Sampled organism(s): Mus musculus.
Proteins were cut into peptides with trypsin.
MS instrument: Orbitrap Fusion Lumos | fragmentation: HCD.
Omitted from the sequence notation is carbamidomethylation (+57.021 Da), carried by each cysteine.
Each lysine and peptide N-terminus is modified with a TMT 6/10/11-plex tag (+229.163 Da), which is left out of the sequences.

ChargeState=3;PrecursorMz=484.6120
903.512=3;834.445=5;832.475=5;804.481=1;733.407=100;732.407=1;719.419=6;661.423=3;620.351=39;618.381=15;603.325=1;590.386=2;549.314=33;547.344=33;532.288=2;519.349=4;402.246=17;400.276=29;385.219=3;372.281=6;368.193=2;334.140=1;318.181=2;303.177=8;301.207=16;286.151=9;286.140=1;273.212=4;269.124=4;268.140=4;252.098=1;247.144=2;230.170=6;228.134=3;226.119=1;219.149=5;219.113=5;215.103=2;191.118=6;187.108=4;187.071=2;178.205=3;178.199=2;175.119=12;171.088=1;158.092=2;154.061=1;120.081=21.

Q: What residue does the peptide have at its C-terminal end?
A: It is arginine (R).

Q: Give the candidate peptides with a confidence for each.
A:
1) AVFADVAFVQR: 99%

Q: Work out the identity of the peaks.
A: 120.081 is imm(F); 158.092 is y1-NH3; 175.119 is y1; 187.071 is internal AD; 187.108 is internal DV-CO; 191.118 is internal FA-CO; 215.103 is internal DV; 219.113 is internal FA; 219.149 is internal VF-CO; 228.134 is internal VQ; 230.170 is cleaved tag; 247.144 is internal VF; 273.212 is a1; 286.140 is internal ADV; 286.151 is y2-NH3; 301.207 is b1; 303.177 is y2; 318.181 is internal VFA; 334.140 is internal FAD; 372.281 is a2; 385.219 is y3-NH3; 400.276 is b2; 402.246 is y3; 519.349 is a3; 532.288 is y4-NH3; 547.344 is b3; 549.314 is y4; 590.386 is a4; 603.325 is y5-NH3; 618.381 is b4; 620.351 is y5; 719.419 is y6; 733.407 is b5; 804.481 is a6; 832.475 is b6; 834.445 is y7; 903.512 is b7

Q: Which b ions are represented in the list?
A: b1, b2, b3, b4, b5, b6 and b7.

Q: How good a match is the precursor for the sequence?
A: The mass error is +0.4 ppm, as the calculated m/z is 484.6118.

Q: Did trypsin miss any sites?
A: Missed sites: 0.

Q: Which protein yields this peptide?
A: Threonine synthase-like 2 (Thnsl2, Q80W22), residues 204 to 214.